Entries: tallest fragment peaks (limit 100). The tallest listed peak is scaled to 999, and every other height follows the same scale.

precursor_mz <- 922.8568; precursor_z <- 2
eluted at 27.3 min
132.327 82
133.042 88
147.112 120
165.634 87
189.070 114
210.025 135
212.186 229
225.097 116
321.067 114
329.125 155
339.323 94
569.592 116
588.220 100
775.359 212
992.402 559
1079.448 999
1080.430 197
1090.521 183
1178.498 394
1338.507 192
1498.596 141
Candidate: GMGTC[Carbamidomethyl]C[Carbamidomethyl]VSGC[Carbamidomethyl]GNDNEVK (probable)
Calculated mass: 1843.6957 Da | Precursor error: +1.8 ppm | Bond coverage: 7 of 16 | Precursor neutral mass: 1843.699 Da | Order not fixed by the main ion series: G1-M2, G3-T4, G9-C10, G11-V16
Interpreted peaks:
- 1079.448: y10
- 992.402: y9
- 1178.498: y11
- 775.359: y7
- 329.125: b4-H2O
- 1498.596: y13
- 147.112: y1
- 321.067: internal-C[Carbamidomethyl]C[Carbamidomethyl]
- 189.070: b2
- 133.042: immonium C(cam)

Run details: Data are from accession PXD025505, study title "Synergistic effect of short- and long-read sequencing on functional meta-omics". Proteins co-extracted from frozen feces (Qiagen AllPrep, APP buffer precipitation); 1 µg run into one SDS gel band, in-gel reduction, alkylation and trypsin digestion; nanoLC-MS/MS with a 120 min gradient on a Q Exactive HF, data-dependent top-10. Sample conditions: organism: human gut metagenome; material: feces; clinical group: healthy; extract: protein fraction from sequential DNA/RNA/protein extraction, in-gel tryptic digest. The peptides result from digestion with trypsin. Mass spectrometer: Q Exactive HF.